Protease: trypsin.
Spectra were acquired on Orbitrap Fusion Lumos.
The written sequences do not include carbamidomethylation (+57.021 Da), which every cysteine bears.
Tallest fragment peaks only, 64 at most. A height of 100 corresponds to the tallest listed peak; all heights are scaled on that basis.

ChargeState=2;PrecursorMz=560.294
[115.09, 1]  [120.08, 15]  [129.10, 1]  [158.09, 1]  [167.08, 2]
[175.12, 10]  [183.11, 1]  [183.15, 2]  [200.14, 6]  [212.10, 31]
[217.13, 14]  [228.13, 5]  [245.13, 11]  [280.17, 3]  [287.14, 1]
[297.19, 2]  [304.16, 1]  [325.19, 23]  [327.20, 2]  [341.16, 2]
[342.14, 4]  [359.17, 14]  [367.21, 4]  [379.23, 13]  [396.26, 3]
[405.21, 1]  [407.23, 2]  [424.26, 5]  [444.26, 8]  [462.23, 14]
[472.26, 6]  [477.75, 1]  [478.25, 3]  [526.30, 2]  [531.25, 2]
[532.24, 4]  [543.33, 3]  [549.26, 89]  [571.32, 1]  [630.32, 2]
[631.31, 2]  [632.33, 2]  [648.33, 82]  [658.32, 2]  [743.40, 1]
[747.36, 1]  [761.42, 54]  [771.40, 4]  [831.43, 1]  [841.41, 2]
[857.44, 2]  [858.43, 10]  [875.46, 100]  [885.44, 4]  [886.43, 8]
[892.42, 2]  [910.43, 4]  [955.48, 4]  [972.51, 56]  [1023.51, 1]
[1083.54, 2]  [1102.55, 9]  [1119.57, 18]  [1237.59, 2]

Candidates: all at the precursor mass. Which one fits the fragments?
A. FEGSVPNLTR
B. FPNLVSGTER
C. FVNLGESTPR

B; FPNLVSGTER. b and y ions matched to peaks: 2 for A, 13 for B and 3 for C.

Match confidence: almost certain
Peak assignments: 120.08 is imm. F, 158.09 is y1-NH3, 175.12 is y1, 200.14 is NL-CO internal, 212.10 is PN internal, 217.13 is a2, 228.13 is NL internal, 245.13 is b2, 287.14 is y2-NH3, 304.16 is y2, 325.19 is PNL internal, 327.20 is NLV internal, 341.16 is b3-H2O, 342.14 is b3-NH3, 359.17 is b3, 405.21 is y3, 424.26 is PNLV internal, 444.26 is a4, 462.23 is y4, 472.26 is b4, 477.75 is y9-H2O++, 478.25 is y9-NH3++, 531.25 is y5-H2O, 532.24 is y5-NH3, 543.33 is a5, 549.26 is y5, 571.32 is b5, 630.32 is y6-H2O, 631.31 is y6-NH3, 648.33 is y6, 743.40 is y7-H2O, 761.42 is y7, 857.44 is y8-H2O, 858.43 is y8-NH3, 875.46 is y8, 955.48 is y9-NH3, 972.51 is y9